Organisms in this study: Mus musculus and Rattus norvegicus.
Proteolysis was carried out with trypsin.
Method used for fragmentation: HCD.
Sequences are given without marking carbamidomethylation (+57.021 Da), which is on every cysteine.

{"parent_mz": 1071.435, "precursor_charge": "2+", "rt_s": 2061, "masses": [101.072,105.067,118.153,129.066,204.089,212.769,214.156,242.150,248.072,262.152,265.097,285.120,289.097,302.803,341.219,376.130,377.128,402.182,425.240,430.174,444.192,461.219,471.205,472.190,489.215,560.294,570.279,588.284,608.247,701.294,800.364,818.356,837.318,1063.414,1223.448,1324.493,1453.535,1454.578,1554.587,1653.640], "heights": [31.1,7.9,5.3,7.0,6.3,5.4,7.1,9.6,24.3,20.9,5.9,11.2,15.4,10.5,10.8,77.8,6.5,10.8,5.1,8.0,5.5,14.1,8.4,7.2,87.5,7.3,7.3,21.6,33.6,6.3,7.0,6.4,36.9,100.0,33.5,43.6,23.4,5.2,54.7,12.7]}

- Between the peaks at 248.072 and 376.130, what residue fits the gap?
  The residue matching the gap of 128.058 is glutamine (Q), residue mass 128.059.

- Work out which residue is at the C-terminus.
  R, that is, arginine.

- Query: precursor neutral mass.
  (m/z − 1.00728) × 2 = 2140.855 Da.

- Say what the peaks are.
  y10 1063.414
b4 489.215
b3 376.130
y14 1554.587
y12 1324.493
y8 837.318
y5 608.247
y11 1223.448
immonium Q 101.072
b2 248.072
y13 1453.535
b5 588.284
y2 262.152
CQ internal 289.097
a4 461.219
y15 1653.640
QLV internal 341.219
CQL internal 402.182
QL internal 242.150
b4-H2O 471.205
b4-NH3 472.190
QL-CO internal 214.156
b7-H2O 800.364

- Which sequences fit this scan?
  SCQLVTETCPEGGDCGESR (99%)